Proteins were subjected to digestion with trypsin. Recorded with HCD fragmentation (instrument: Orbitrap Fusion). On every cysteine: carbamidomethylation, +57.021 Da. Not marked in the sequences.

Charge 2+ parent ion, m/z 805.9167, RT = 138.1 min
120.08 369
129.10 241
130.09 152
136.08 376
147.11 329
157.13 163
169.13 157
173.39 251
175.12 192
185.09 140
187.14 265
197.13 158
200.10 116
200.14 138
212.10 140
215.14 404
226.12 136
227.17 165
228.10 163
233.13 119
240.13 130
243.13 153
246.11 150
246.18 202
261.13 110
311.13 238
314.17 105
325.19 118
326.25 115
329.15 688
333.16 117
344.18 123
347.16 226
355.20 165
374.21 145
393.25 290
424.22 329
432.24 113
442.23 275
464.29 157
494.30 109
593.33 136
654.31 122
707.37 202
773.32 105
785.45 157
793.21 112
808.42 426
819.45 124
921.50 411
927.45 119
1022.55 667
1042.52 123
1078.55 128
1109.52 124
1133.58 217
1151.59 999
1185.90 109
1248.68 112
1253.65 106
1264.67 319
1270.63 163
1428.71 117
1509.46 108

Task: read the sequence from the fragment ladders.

The precursor, m/z 805.9167 with charge state 2+, has neutral mass 1609.819 Da.

y ladder (C-terminus first), start = water + proton (19.018):
y1 147.11: +128.09 = K
y2 246.18: +99.07 = V
y3 393.25: +147.07 = F
y4 464.29: +71.04 = A
y5 593.33: +129.04 = E
y6 707.37: +114.04 = N
y7 808.42: +101.05 = T
y8 921.50: +113.08 = L/I
y9 1022.55: +101.05 = T
y10 1151.59: +129.04 = E
y11 1264.67: +113.08 = L/I
The whole peptide (MH+) lies 346.16 above the last y ion, matching a stretch that the mass alone does not identify

From a start of one proton (1.007), the b ions read from the N-terminal end:
b(n) 246.11: +245.10 = a mass that would fit M + N
b(n) 347.16: +101.05 = T

That gives <245.10>TLETLTNEAFVK; these steps do not settle the rest. I and L are not distinguished.

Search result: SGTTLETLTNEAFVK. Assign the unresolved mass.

SGT weighs 245.101, for the gap of 245.10.
Its calculated mass is 1609.820 Da, and the precursor gives 1609.819.

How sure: confident
Assignments:
147.11	y1
246.18	y2
393.25	y3
464.29	y4
593.33	y5
707.37	y6
808.42	y7
921.50	y8
1022.55	y9
1151.59	y10
1264.67	y11
246.11	b3
347.16	b4
129.10	y1-H2O
130.09	y1-NH3
1133.58	y10-H2O
228.10	b3-H2O
329.15	b4-H2O
442.23	b5-H2O
187.14	int(TL-CO)
197.13	int(TL-H2O)
215.14	int(TL)
243.13	int(LE)
344.18	int(TLE)
120.08	imm F